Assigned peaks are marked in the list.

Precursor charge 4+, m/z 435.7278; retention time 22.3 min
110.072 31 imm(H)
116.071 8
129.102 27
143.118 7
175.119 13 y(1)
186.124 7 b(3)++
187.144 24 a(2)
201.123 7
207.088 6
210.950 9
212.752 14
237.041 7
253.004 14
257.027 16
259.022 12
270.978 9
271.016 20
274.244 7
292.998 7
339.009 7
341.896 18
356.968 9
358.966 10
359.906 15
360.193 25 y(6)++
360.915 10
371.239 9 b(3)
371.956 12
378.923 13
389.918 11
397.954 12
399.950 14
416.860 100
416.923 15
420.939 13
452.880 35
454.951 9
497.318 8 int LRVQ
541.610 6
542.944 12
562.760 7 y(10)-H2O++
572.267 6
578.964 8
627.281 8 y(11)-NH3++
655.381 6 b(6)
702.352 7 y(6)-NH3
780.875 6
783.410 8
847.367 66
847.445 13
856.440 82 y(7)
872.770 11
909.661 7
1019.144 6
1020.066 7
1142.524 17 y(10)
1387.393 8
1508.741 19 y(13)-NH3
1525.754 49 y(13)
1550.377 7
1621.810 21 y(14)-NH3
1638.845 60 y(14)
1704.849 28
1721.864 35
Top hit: TLRVQGNDHSATRER
Posterior probability: 99%
Modified residues: none; Molecular formula: C69H118N28O25; Precursor mass error: -0.1 ppm; From protein: Inter-alpha-trypsin inhibitor heavy chain H4 (ITIH4, Q14624); Location: 896-910; Taxon: Homo sapiens; Precursor neutral mass: 1738.882 Da

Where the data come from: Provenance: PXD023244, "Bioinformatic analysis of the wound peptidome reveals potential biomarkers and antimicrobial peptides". The sample derives from Homo sapiens. Recorded for this sample: material: wound fluid; method: Q Exactive HF-X, label free, data-dependent acquisition. Peptides analyzed as is, no protease digest.